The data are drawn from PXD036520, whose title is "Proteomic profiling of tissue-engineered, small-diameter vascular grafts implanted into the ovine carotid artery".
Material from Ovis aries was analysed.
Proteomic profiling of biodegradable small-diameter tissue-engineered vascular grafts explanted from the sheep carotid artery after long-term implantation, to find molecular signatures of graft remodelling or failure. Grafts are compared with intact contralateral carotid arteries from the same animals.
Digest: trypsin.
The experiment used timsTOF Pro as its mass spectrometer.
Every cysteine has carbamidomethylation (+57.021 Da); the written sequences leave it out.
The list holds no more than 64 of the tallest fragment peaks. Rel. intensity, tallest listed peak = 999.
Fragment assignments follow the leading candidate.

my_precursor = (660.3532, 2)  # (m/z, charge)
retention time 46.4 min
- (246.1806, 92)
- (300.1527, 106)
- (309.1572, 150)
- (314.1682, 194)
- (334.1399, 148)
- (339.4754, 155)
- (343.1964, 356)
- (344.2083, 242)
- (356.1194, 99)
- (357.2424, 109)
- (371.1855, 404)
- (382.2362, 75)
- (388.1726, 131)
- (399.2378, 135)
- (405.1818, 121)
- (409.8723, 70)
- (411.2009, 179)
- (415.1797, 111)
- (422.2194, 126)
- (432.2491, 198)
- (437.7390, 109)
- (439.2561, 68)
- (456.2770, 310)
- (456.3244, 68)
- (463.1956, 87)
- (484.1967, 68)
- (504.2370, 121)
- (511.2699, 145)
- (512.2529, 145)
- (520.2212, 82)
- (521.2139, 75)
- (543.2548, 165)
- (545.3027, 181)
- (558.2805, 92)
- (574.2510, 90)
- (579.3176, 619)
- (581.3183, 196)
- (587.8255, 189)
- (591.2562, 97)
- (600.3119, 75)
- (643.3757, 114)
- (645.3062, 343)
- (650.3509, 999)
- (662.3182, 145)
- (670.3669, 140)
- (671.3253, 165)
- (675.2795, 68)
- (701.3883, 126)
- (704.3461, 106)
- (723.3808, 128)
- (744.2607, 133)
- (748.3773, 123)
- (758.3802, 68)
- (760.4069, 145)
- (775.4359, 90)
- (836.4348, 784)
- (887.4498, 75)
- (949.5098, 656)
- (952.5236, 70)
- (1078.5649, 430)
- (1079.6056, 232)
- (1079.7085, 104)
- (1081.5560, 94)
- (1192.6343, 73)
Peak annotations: 246.1806 y2, 432.2491 y4, 579.3176 y5, 650.3509 y6, 836.4348 y7, 949.5098 y8, 1078.5649 y9, 371.1855 b4, 670.3669 b6, 587.8255 y10-NH3++, 723.3808 b7-H2O, 334.1399 AFD internal, 405.1818 AFDA internal, 520.2212 WAFD internal
Potential peptides:
  AGIELWAFDAVK [firm]
Precursor mass error: -0.2 ppm; Order not shown by the fragments: A1-I3, D9-A10, V11-K12